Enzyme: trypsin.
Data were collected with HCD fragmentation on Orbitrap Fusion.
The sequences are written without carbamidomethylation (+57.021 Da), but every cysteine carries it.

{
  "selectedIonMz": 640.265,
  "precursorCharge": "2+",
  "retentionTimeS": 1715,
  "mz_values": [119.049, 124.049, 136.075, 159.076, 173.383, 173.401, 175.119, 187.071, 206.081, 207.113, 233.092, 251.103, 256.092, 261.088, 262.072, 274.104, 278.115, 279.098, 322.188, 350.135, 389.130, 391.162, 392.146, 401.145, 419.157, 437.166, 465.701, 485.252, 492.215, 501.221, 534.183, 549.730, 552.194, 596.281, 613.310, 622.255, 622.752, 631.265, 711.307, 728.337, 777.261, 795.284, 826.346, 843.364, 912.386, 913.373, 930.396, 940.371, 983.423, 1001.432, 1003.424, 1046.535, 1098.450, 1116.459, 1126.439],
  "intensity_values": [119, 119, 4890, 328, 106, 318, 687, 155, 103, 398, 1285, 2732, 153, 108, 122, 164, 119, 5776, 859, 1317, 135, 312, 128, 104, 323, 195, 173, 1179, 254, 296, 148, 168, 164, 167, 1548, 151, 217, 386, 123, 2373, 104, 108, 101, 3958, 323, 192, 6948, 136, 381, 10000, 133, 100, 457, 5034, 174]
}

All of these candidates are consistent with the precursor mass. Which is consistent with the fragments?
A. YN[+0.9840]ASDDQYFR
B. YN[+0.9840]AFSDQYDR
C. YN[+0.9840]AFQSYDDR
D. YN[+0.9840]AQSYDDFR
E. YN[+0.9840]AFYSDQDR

YN[+0.9840]ASDDQYFR, option A.

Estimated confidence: 0.99
Interpreted peaks:
136.08 imm(Y)
159.08 int. AS
175.12 y1
187.07 int. N[+0.9840]A
251.10 a2
256.09 int. N[+0.9840]AS-H2O
261.09 b2-H2O
262.07 b2-NH3
274.10 int. N[+0.9840]AS
279.10 b2
322.19 y2
350.14 b3
389.13 int. N[+0.9840]ASD
419.16 b4-H2O
437.17 b4
465.70 y7^2+
485.25 y3
492.22 y8-H2O^2+
501.22 y8^2+
534.18 b5-H2O
549.73 y9-H2O^2+
552.19 b5
596.28 y4-NH3
613.31 y4
631.27 p-H2O^2+
711.31 y5-NH3
728.34 y5
795.28 b7
843.36 y6
912.39 y7-H2O
913.37 y7-NH3
930.40 y7
983.42 y8-H2O
1001.43 y8
1098.45 y9-H2O
1116.46 y9